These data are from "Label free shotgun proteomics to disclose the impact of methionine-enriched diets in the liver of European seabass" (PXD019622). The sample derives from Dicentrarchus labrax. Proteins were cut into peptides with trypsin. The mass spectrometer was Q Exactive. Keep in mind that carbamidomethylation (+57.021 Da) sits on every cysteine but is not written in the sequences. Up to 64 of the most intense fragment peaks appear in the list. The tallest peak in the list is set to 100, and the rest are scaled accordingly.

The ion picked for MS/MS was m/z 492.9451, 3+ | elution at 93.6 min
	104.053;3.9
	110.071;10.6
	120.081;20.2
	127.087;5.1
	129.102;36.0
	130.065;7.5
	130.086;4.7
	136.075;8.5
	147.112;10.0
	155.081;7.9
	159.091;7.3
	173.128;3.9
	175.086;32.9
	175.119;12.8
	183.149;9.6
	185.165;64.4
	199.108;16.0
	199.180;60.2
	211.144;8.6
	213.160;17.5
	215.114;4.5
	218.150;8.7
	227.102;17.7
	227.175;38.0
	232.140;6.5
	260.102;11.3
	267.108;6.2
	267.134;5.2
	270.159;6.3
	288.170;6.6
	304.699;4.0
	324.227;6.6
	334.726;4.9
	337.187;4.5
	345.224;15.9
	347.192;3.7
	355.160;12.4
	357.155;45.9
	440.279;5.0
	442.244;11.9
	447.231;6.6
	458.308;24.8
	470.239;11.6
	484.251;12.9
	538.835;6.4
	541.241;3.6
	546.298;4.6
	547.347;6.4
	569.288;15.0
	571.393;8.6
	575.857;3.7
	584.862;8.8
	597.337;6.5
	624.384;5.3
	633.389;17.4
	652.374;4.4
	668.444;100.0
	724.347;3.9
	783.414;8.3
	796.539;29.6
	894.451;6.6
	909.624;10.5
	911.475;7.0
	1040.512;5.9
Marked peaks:
mz,ion
147.112,y_1
218.150,y_2
347.192,y_3
484.251,y_4
597.337,y_5
783.414,y_6
911.475,y_7
1040.512,y_8
569.288,y_9++
227.175,b_2
129.102,y_1-H2O
130.086,y_1-NH3
894.451,y_7-NH3
447.231,y_7-H2O++
199.180,a_2
324.227,internal-LIP
355.160,internal-PEQ
541.241,internal-PEQW
110.071,Imm-H
159.091,Imm-W
First choice: LLIPEQWIHEAK
Match probability: 99%
Not ruled out: -
Mods: none
Error: -0.1 ppm
Matched intensity: 30%
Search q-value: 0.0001
Organism: Dicentrarchus labrax
Precursor neutral mass: 1475.813 Da
Order not shown by the fragments: none